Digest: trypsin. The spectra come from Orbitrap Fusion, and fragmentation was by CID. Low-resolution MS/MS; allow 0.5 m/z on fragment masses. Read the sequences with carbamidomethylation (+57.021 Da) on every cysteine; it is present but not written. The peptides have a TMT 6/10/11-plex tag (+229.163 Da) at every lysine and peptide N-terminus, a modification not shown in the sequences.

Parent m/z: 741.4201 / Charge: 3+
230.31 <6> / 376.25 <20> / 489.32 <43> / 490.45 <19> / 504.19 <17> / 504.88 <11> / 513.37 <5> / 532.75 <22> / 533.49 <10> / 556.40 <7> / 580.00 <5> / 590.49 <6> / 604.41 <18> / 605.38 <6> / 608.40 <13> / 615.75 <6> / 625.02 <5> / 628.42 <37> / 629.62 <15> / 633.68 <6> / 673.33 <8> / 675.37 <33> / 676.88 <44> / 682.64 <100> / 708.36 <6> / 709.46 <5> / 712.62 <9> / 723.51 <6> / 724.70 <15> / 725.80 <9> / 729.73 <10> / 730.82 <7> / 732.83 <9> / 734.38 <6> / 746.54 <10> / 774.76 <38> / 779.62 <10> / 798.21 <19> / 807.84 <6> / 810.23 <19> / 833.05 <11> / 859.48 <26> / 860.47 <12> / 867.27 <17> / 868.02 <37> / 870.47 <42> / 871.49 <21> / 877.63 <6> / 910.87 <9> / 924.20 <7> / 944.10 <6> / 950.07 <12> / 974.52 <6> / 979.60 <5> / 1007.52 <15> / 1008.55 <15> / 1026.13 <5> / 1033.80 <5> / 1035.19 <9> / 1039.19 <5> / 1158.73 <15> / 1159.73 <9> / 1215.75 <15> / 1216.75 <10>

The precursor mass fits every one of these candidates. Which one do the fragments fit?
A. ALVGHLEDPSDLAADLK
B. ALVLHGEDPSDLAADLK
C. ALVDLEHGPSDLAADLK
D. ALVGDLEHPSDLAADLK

ALVDLEHGPSDLAADLK, listed as C. The counts of b and y ions that match are 17 for A, 18 for B, 25 for C and 19 for D.

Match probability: 99%
What each peak is: 376.25 [y1] | 489.32 [y2] | 604.41 [y3] | 675.37 [y4] | 746.54 [y5] | 859.48 [y6] | 974.52 [y7] | 1158.73 [y9] | 580.00 [y9++] | 1215.75 [y10] | 608.40 [y10++] | 676.88 [y11++] | 798.21 [y13++] | 513.37 [b3] | 628.42 [b4] | 870.47 [b6] | 1007.52 [b7] | 504.19 [b7++] | 532.75 [b8++] | 625.02 [b10++] | 682.64 [b11++] | 774.76 [b13++] | 810.23 [b14++] | 867.27 [b15++] | 924.20 [b16++] | 723.51 [b5-H2O] | 673.33 [b11-H2O++] | 979.60 [a7] | 732.83 [y12-NH3++ or y12-H2O++] | 490.45 [y2 13C] | 605.38 [y3 13C] | 860.47 [y6 13C] | 871.49 [b6 13C] | 1159.73 [y9 13C] | 1216.75 [y10 13C]